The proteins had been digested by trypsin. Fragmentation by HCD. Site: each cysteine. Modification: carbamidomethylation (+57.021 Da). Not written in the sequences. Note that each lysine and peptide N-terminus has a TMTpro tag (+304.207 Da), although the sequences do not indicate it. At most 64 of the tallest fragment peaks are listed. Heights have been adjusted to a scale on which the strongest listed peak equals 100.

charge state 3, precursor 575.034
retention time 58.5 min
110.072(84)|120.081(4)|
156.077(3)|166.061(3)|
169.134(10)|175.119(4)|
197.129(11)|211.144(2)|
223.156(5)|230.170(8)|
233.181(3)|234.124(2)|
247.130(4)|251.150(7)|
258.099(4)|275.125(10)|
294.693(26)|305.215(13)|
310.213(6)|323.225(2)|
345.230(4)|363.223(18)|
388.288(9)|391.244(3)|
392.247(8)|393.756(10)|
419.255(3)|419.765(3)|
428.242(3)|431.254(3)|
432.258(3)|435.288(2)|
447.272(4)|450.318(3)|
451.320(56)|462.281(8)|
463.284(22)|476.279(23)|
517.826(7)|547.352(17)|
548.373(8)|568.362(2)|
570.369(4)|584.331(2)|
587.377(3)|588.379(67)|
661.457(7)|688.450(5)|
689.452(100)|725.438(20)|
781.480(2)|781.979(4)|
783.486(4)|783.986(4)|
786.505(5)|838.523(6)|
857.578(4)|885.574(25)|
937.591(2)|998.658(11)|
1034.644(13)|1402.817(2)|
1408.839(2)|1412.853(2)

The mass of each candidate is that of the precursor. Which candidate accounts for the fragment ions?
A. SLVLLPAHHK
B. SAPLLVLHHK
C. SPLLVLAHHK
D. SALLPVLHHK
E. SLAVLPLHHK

Which one? D, SALLPVLHHK. Matched b and y ions stand at 9 for A, 14 for B, 8 for C, 17 for D and 11 for E.

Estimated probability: 99%
Annotated peaks:
110.072: Imm-H
169.134: int PV-CO
197.129: int PV
211.144: int LP
223.156: int LH-CO
247.130: int HH-CO
251.150: int LH
275.125: int HH
294.693: y2++
305.215: intact tag
310.213: int LPV
363.223: y3++
392.247: b1
419.765: y4++
435.288: a2
447.272: int PVLH
451.320: y1
463.284: b2
517.826: y6++
548.373: a3
568.362: b8++
570.369: y2-H2O
584.331: int PVLHH
588.379: y2
661.457: a4
689.452: b4
725.438: y3
786.505: b5
838.523: y4
857.578: a6
885.574: b6
937.591: y5
998.658: b7
1034.644: y6